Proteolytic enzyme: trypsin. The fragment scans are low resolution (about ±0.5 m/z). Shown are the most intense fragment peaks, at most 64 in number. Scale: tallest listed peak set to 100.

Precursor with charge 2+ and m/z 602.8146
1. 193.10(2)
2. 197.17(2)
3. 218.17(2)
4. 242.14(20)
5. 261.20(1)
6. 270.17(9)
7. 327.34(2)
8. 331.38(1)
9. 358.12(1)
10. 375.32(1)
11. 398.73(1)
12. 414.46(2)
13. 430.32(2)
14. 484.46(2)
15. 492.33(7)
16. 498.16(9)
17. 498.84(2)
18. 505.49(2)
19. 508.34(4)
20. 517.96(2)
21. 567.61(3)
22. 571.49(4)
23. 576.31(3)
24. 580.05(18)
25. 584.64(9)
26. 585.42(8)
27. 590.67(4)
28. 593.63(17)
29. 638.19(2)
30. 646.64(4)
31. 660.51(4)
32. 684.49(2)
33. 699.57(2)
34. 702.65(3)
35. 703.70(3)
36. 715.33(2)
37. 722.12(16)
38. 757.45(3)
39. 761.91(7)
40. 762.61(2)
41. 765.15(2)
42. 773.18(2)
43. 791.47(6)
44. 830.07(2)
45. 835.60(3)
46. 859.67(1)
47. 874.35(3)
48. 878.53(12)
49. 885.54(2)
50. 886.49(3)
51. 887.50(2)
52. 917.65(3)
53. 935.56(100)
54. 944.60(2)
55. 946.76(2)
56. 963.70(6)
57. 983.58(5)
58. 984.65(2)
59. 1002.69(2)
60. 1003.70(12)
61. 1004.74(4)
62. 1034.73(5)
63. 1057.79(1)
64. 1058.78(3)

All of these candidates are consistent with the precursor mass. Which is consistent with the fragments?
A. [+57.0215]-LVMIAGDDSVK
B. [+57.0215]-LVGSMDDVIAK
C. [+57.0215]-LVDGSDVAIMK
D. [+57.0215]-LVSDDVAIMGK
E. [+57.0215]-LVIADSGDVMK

[+57.0215]-LVGSMDDVIAK, labeled B.

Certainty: 0.85
Fragment annotation: 242.14 a2; 270.17 b2; 327.34 b3; 331.38 y3; 430.32 y4; 593.63 p-H2O 2+; 757.45 b7-H2O; 791.47 y7; 874.35 b8; 878.53 y8; 917.65 y9-H2O; 935.56 y9; 1034.73 y10; 1058.78 b10